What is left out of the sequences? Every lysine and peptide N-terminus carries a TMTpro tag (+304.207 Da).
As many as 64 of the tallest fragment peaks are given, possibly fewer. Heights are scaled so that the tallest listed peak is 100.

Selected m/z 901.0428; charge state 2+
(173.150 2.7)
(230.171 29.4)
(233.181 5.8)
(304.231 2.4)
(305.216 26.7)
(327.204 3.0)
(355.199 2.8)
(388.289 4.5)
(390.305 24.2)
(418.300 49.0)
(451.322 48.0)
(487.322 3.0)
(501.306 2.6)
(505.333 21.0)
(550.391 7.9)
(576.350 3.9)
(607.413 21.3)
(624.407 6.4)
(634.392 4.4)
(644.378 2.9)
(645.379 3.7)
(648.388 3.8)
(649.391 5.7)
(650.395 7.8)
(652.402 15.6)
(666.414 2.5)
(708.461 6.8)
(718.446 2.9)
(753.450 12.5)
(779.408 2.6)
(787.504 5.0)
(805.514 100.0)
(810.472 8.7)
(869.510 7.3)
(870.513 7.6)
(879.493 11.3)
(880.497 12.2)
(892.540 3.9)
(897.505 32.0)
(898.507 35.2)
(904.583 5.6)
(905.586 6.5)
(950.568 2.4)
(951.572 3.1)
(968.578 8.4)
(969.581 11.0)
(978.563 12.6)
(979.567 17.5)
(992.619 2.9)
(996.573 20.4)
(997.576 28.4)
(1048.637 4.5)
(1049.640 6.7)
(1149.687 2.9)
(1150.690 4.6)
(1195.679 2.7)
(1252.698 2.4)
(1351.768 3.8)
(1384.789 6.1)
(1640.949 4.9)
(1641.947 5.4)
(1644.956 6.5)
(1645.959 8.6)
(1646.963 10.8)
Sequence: ISFTGSVPTGVK
Reliability: 99%
Other candidates: none in contention
PTMs: only the fixed ones
Elemental formula: C70[13C]14H139N15[15N]4O23
Monoisotopic mass: 1800.0642 Da
Precursor mass error: +3.8 ppm
Matched intensity: 71%
Bonds covered: 11 of 11
Source protein: 4-trimethylaminobutyraldehyde dehydrogenase (Aldh9a1, Q9JLJ2)
Position in protein: 228-239
Taxon: Mus musculus
Marked peaks: 451.322 y1, 550.391 y2, 607.413 y3, 708.461 y4, 805.514 y5, 904.583 y6, 1048.637 y8, 1149.687 y9, 418.300 b1, 505.333 b2, 652.402 b3, 753.450 b4, 810.472 b5, 897.505 b6, 996.573 b7, 787.504 y5-H2O, 487.322 b2-H2O, 634.392 b3-H2O, 879.493 b6-H2O, 978.563 b7-H2O, 390.305 a1, 624.407 a3, 869.510 a6, 968.578 a7, 355.199 internal-VPTG, 305.216 whole tag, 870.513 a6 isotope, 880.497 b6-H2O isotope, 898.507 b6 isotope, 905.586 y6 isotope

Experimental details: Origin (species): Mus musculus. Sample details: run type: fraction series; material: cerebellum; fraction: 30. Proteolysis was carried out with trypsin. Instrument = Orbitrap Exploris 480; fragmentation = HCD.